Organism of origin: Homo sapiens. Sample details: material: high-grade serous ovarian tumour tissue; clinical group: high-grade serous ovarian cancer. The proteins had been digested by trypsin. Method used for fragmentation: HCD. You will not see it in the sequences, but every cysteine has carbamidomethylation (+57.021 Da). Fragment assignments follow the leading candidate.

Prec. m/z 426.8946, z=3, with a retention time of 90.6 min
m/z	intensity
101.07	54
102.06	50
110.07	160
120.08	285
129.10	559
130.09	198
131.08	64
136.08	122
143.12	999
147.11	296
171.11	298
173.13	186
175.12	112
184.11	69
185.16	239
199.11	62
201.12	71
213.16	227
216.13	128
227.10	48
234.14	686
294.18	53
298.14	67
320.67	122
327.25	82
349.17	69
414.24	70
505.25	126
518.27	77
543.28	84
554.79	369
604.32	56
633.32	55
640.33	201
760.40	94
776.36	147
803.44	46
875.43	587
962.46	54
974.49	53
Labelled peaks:
147.11: y1 +K
234.14: y2 +S
349.17: y3 +D
505.25: y8++
554.79: y9++ +V
604.32: y10++ +V
171.11: b2 +AV
129.10: y1-H2O
130.09: y1-NH3
216.13: y2-H2O
143.12: a2
518.27: int VFRD
102.06: immonium E
120.08: immonium F
Hits:
  AVVFRDIEDSK | 0.99
Calculated monoisotopic mass: 1277.6616 Da; Precursor mass error: +0.3 ppm; Cleavages seen: 6 of 10; Species: Homo sapiens; Measured neutral mass: 1277.662 Da; Residues whose order the peaks leave open: F4-E8